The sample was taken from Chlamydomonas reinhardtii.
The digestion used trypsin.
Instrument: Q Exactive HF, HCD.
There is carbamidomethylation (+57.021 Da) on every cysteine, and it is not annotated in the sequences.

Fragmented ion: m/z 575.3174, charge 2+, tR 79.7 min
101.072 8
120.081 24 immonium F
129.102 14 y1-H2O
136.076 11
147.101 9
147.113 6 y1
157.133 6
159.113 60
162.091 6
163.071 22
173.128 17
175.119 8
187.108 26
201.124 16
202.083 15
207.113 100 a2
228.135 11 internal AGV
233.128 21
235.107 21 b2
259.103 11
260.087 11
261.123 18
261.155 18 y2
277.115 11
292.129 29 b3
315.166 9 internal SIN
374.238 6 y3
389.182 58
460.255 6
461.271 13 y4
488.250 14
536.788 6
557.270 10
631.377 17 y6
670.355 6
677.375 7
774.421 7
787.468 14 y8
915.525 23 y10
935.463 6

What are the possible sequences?
SFGAGVGLSINK (0.99)